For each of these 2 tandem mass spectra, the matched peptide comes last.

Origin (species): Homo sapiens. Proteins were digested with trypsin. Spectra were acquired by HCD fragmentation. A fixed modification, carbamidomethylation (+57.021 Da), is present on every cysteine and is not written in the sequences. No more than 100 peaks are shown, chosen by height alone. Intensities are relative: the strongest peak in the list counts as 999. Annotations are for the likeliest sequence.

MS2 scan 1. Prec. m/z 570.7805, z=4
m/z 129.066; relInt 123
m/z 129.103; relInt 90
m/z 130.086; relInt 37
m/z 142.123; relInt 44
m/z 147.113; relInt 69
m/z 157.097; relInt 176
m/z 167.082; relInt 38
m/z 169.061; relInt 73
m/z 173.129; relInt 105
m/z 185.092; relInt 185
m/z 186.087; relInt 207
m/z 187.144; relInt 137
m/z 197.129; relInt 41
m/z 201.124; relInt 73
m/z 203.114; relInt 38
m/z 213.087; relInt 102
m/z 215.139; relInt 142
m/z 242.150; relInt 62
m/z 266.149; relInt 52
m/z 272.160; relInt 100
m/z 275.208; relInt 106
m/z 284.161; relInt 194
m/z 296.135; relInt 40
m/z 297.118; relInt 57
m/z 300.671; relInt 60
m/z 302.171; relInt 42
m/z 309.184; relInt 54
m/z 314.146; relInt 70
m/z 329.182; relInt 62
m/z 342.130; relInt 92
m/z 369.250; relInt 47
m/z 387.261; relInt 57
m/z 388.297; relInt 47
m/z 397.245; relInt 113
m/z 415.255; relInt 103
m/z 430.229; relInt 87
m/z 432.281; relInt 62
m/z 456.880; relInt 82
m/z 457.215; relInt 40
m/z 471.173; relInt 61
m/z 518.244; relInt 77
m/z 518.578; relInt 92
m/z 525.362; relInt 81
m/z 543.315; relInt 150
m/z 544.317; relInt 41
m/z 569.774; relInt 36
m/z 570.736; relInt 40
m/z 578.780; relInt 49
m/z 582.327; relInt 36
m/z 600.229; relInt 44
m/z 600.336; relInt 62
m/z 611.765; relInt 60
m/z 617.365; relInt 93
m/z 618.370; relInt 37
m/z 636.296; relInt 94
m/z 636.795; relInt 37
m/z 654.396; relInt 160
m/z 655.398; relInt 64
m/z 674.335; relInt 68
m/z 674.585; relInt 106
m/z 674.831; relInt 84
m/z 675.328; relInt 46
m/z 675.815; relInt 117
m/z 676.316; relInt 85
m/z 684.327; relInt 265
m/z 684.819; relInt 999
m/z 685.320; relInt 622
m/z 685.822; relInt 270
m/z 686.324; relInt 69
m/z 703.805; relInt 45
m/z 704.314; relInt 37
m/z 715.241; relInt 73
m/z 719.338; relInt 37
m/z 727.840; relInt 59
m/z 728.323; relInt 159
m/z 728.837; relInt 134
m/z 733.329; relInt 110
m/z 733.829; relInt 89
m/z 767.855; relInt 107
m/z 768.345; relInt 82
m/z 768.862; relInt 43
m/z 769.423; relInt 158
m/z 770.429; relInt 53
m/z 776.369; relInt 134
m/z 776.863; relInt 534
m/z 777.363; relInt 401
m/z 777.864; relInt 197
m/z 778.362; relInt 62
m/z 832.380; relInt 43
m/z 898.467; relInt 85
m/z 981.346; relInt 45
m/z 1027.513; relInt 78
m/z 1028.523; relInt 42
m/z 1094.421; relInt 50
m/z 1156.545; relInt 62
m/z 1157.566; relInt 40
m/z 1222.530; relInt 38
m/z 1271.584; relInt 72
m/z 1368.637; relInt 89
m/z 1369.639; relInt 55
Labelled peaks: {"147.113": "y1", "275.208": "y2", "388.297": "y3", "654.396": "y5", "769.423": "y6", "898.467": "y7", "1027.513": "y8", "1156.545": "y9", "578.780": "y9++", "1271.584": "y10", "636.296": "y10++", "1368.637": "y11", "684.819": "y11++", "456.880": "y11+++", "728.323": "y12++", "776.863": "y13++", "518.244": "y13+++", "215.139": "b2", "302.171": "b3", "415.255": "b4", "543.315": "b5", "600.336": "b6", "129.103": "y1-H2O", "130.086": "y1-NH3", "675.815": "y11-H2O++", "719.338": "y12-H2O++", "767.855": "y13-H2O++", "768.345": "y13-NH3++", "832.380": "y14-NH3++", "197.129": "b2-H2O", "284.161": "b3-H2O", "397.245": "b4-H2O", "582.327": "b6-H2O", "187.144": "a2", "387.261": "a4", "157.097": "internal-PS-CO", "167.082": "internal-PS-H2O", "173.129": "internal-SL-CO", "185.092": "internal-PS", "186.087": "internal-QG", "201.124": "internal-SL", "213.087": "internal-PD", "242.150": "internal-LQ", "314.146": "internal-QGQ", "329.182": "internal-SLQ", "342.130": "internal-PDE", "430.229": "internal-TSLQ", "471.173": "internal-PDEE", "715.241": "internal-PDEEEN(deam)", "457.215": "y11+++ iso1", "518.578": "y13+++ iso1", "544.317": "b5 iso1", "636.795": "y10++ iso1", "655.398": "y5 iso1", "676.316": "y11-H2O++ iso1", "685.320": "y11++ iso1", "685.822": "y11++ iso2", "686.324": "y11++ iso3", "770.429": "y6 iso1", "777.363": "y13++ iso1", "777.864": "y13++ iso2", "778.362": "y13++ iso3", "1028.523": "y8 iso1", "1369.639": "y11 iso1"}
Proposed sequence: ITSLQGQPSPDEEEN(deam)EHLKK
Confidence in the match: 99%
Matched intensity: 76%
Precursor neutral mass: 2279.093 Da

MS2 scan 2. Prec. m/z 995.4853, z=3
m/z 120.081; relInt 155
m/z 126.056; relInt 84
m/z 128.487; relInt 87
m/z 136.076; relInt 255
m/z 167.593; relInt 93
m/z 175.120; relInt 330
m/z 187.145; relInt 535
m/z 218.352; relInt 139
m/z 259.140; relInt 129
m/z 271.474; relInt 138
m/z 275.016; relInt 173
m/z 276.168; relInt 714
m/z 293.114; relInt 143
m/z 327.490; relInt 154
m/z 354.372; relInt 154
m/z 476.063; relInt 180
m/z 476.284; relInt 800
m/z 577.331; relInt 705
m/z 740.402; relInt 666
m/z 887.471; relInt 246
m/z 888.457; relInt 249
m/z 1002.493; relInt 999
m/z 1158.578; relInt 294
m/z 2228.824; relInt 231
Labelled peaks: {"175.120": "y1", "276.168": "y2", "476.284": "y4", "577.331": "y5", "740.402": "y6", "887.471": "y7", "1002.493": "y8", "1158.578": "y10", "259.140": "y2-NH3", "187.145": "a2", "293.114": "internal-YE", "120.081": "Imm-F", "136.076": "Imm-Y"}
Proposed sequence: TLSSSTQASIEIDSLYEGVDFYTSITR isolated at M+1
Confidence in the match: 85%
Matched intensity: 78%
Precursor neutral mass: 2983.434 Da (M+1 peak)